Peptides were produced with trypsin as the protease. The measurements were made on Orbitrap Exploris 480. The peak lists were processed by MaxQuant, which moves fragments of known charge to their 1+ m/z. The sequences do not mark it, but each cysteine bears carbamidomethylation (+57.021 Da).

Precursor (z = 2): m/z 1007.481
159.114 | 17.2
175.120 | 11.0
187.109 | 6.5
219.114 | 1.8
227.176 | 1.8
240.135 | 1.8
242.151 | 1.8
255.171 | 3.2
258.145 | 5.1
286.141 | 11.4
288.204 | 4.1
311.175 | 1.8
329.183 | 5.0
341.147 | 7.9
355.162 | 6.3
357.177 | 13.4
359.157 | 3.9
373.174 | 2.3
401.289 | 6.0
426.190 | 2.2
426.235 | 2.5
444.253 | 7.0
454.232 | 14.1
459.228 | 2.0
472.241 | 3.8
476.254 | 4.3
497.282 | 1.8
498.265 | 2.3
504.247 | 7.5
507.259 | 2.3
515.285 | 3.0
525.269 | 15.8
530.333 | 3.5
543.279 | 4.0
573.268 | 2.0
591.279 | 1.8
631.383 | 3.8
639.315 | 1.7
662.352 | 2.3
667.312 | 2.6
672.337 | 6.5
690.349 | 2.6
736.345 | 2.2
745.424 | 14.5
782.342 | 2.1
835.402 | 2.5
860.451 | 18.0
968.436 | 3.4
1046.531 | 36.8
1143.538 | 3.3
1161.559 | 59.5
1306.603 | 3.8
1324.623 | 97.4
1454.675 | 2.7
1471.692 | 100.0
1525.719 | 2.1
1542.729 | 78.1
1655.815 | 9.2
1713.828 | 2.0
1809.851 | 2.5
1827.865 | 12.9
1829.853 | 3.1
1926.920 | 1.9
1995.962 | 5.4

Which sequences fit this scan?
SVN[Deamidated]GLAFYDWDNTELIR
P(correct): 95%
Close rivals: none found

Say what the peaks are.
159.114: a2 | 175.120: y1 | 187.109: b2 | 219.114: int. AF | 227.176: int. LI | 242.151: int. GLA | 286.141: int. N[Deamidated]GL | 288.204: y2 | 341.147: b4-H2O | 357.177: int. N[Deamidated]GLA | 359.157: b4 | 401.289: y3 | 454.232: b5-H2O | 472.241: b5 | 515.285: a6 | 525.269: b6-H2O | 530.333: y4 | 543.279: b6 | 631.383: y5 | 662.352: a7 | 672.337: b7-H2O | 690.349: b7 | 736.345: y11²⁺ | 745.424: y6 | 835.402: b8-H2O | 860.451: y7 | 968.436: b9 | 1046.531: y8 | 1143.538: y9-H2O | 1161.559: y9 | 1306.603: y10-H2O | 1324.623: y10 | 1454.675: y11-NH3 | 1471.692: y11 | 1542.729: y12 | 1655.815: y13 | 1809.851: y15-H2O | 1827.865: y15 | 1926.920: y16

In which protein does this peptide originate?
Coatomer subunit beta' (COPB2, P35606), residues 443 to 459.

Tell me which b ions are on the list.
b2, b4, b5, b6, b7 and b9.

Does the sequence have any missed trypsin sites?
No missed sites.

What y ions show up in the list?
y1, y2, y3, y4, y5, y6, y7, y8, y9, y10, y11, y12, y13, y15 and y16.